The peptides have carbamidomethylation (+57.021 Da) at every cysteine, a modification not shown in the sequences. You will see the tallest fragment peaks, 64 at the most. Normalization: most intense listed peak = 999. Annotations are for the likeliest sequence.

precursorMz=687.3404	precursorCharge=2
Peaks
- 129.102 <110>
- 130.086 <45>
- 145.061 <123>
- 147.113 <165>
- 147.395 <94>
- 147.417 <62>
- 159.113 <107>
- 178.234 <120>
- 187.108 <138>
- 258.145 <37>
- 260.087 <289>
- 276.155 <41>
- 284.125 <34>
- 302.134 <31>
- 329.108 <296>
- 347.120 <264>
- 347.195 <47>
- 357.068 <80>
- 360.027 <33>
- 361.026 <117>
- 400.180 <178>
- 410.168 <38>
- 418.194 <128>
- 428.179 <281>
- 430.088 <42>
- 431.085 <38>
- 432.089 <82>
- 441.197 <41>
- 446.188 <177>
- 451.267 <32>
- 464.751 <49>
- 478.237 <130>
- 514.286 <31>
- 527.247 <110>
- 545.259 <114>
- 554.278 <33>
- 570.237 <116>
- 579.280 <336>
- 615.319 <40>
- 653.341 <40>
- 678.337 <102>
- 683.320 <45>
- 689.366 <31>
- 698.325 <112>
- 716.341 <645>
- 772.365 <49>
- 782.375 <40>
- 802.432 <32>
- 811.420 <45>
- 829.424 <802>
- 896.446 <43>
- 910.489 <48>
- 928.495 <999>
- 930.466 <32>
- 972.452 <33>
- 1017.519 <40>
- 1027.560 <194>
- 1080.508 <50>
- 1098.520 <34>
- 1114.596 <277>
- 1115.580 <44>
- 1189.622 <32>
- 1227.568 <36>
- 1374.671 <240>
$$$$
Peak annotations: 147.113 [y1+ +K], 276.155 [y2+ +E], 347.195 [y3+ +A], 478.237 [y4+ +M], 579.280 [y5+ +T], 716.341 [y6+ +H], 829.424 [y7+ +I], 928.495 [y8+ +V], 464.751 [y8++], 1027.560 [y9+ +V], 514.286 [y9++], 1114.596 [y10+ +S], 615.319 [y11++ +D], 145.061 [b2+ +SG], 260.087 [b3+ +D], 347.120 [b4+ +S], 446.188 [b5+ +V], 545.259 [b6+ +V], 896.446 [b9+ +IHT], 1098.520 [b11+ +MA], 1227.568 [b12+ +E], 129.102 [y1-H2O+], 130.086 [y1-NH3+], 258.145 [y2-H2O+], 698.325 [y6-H2O+], 811.420 [y7-H2O+], 910.489 [y8-H2O+], 329.108 [b4-H2O+], 428.179 [b5-H2O+], 527.247 [b6-H2O+], 1080.508 [b11-H2O+], 418.194 [a5+], 678.337 [p-H2O++], 159.113 [SV-CO internal], 187.108 [SV internal], 284.125 [DSV-H2O internal], 302.134 [DSV internal], 451.267 [VIHT internal]
Interpretation: SGDSVVIHTMAEK 99%
Elemental formula: C57H96N16O21S; Theoretical neutral mass: 1372.6657 Da; Bonds covered: 11 of 12; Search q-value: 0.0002; Protein match: Exosome complex component RRP45 (LOC113508514, A0A7E5X2G7); Neutral mass: 1372.666 Da

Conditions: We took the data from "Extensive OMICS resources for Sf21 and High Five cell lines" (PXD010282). The study covers Spodoptera frugiperda and Trichoplusia ni. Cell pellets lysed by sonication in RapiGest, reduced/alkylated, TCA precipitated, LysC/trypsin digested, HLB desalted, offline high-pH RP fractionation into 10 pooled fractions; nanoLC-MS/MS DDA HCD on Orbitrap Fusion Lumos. The sample: strain: High Five; material: cells; extract: tryptic peptides, high pH reversed-phase prefractionated; method: MaxQuant Andromeda peak list, HCD FTMS. Proteins were proteolysed with trypsin. Fragment m/z values are singly charged equivalents where a charge could be assigned, and as recorded otherwise.